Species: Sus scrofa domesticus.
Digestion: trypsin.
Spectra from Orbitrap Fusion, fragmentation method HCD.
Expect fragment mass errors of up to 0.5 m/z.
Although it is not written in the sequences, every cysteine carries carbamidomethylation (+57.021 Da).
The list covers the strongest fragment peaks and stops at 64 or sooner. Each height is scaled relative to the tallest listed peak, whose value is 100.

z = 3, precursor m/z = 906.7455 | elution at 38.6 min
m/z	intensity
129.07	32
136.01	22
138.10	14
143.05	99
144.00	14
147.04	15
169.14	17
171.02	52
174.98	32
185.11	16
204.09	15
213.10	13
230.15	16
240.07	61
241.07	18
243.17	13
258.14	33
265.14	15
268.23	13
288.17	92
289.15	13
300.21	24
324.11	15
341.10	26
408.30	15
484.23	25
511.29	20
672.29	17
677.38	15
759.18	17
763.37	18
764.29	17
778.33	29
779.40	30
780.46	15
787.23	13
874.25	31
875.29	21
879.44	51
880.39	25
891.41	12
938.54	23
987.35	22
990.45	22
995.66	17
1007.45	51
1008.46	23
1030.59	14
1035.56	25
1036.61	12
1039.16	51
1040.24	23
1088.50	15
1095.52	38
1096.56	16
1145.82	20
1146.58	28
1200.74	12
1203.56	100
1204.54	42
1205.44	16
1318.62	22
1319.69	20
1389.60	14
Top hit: GLEQTLSDSTCHADPVQTTCNDIR [confident]
PTMs: only the fixed ones
Molecular formula: C108H176N34O44S2
Theoretical neutral mass: 2717.2021 Da
Precursor mass error: +4.6 ppm
Share of listed intensity explained: 52%
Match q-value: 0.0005
Peak assignments:
- 143.05: a2
- 171.02: b2
- 174.98: y1
- 265.14: b5²⁺
- 288.17: y2
- 300.21: b3
- 511.29: b5-H2O
- 677.38: y5
- 778.33: y6
- 879.44: y7
- 880.39: y7 isotope
- 990.45: y8-NH3
- 995.66: y17²⁺
- 1007.45: y8
- 1008.46: y8 isotope
- 1039.16: y18²⁺
- 1088.50: y9-H2O
- 1095.52: y19²⁺
- 1203.56: y10
- 1204.54: y10 isotope
- 1318.62: y11
- 1319.69: y11 isotope
- 1389.60: y12